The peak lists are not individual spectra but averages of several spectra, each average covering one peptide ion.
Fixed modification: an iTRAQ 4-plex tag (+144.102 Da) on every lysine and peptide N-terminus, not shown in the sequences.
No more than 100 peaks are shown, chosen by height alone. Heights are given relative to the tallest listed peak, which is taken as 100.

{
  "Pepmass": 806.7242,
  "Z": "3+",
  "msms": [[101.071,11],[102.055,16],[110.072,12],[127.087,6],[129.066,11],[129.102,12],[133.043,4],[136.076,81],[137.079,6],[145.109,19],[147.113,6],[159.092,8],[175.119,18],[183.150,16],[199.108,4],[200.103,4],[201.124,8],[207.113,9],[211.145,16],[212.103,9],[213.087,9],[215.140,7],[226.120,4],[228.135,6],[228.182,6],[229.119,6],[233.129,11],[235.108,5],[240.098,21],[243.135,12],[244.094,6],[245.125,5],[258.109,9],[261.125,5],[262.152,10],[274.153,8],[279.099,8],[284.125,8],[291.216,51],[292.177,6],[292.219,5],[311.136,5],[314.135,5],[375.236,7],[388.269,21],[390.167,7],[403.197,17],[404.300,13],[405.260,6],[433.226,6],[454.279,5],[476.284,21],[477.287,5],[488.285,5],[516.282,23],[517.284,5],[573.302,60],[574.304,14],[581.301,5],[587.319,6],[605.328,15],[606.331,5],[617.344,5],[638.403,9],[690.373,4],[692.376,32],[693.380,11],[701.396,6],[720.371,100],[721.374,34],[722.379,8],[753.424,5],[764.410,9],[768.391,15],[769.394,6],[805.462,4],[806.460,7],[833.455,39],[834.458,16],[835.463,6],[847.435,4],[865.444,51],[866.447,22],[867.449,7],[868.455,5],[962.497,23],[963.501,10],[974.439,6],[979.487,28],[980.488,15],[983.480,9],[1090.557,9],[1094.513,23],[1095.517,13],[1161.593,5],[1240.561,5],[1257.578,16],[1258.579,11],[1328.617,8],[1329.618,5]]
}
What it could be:
- EELGFIEQAYDNPYETLSR (99%)
PTMs: only the fixed ones; Formula: C105[13C]3H160N25[15N]O37; Residues the ladder does not order: none
Matched peaks: {"175.119": "y1", "262.152": "y2", "375.236": "y3", "476.284": "y4", "605.328": "y5", "768.391": "y6", "865.444": "y7", "433.226": "y7 2+", "979.487": "y8", "1094.513": "y9", "1257.578": "y10", "1328.617": "y11", "274.153": "b1", "403.197": "b2", "516.282": "b3", "573.302": "b4", "720.371": "b5", "833.455": "b6", "962.497": "b7", "1090.557": "b8", "1161.593": "b9", "245.125": "y2-NH3", "587.319": "y5-H2O", "847.435": "y7-H2O", "1240.561": "y10-NH3", "488.285": "a3", "692.376": "a5", "805.462": "a6", "200.103": "int QA", "201.124": "int LS", "207.113": "int AY-CO", "212.103": "int NP", "215.140": "int TL", "233.129": "int PY-CO", "235.108": "int AY", "240.098": "int EQ-H2O", "243.135": "int EL", "258.109": "int EQ", "261.125": "int PY", "279.099": "int YD", "390.167": "int PYE", "101.071": "Imm-Q", "102.055": "Imm-E", "136.076": "Imm-Y", "145.109": "cleaved tag", "137.079": "Imm-Y iso1", "477.287": "y4 iso1", "517.284": "b3 iso1", "574.304": "b4 iso1", "606.331": "y5 iso1", "693.380": "a5 iso1", "721.374": "b5 iso1", "722.379": "b5 iso2", "769.394": "y6 iso1", "834.458": "b6 iso1", "835.463": "b6 iso2", "866.447": "y7 iso1", "867.449": "y7 iso2", "868.455": "y7 iso3", "963.501": "b7 iso1", "980.488": "y8 iso1", "1095.517": "y9 iso1", "1258.579": "y10 iso1", "1329.618": "y11 iso1"}

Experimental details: Organism(s): Plasmodium falciparum. Fragmentation was carried out by HCD.